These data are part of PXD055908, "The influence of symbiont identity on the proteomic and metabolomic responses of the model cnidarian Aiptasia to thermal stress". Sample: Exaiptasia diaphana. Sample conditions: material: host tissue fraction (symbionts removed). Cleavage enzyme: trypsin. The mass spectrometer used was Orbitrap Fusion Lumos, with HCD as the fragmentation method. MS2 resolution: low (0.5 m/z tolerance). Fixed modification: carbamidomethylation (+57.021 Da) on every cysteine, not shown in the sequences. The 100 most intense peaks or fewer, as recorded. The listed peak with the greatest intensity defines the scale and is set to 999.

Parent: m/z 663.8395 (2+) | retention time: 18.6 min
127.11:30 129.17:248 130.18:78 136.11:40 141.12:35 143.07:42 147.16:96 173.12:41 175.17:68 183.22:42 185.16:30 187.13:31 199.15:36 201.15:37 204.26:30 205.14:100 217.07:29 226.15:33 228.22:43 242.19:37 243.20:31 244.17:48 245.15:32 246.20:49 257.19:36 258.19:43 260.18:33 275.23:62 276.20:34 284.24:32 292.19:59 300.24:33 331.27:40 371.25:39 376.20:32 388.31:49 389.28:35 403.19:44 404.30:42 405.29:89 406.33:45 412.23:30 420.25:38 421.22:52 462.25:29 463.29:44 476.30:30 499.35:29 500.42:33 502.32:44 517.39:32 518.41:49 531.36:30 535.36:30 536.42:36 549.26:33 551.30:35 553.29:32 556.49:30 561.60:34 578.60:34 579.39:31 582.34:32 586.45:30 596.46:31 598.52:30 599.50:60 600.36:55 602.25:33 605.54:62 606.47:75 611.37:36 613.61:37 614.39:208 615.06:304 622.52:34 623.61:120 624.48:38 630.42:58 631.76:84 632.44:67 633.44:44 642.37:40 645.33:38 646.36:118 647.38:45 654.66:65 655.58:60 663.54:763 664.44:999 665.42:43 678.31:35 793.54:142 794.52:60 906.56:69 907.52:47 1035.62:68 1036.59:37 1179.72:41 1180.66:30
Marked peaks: 147.16 y(1) +K, 275.23 y(2) +K, 388.31 y(3) +L, 502.32 y(4) +N, 630.42 y(5) +Q, 793.54 y(6) +Y, 906.56 y(7) +I, 1035.62 y(8) +E, 1179.72 y(10) +GS, 205.14 b(2) +M(ox)G, 292.19 b(3) +S, 421.22 b(4) +E, 129.17 y(1)-H2O, 258.19 y(2)-NH3, 187.13 b(2)-H2O, 403.19 b(4)-H2O, 136.11 imm(Y), 794.52 y(6) 13C, 907.52 y(7) 13C, 1036.59 y(8) 13C
Match: M(ox)GSEIYQNLKK
Estimated probability: 0.99
Modified residues: oxidation on M1
Molecular formula: C57H95N15O19S
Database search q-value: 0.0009
Measured neutral mass: 1325.664 Da
Order not shown by the fragments: none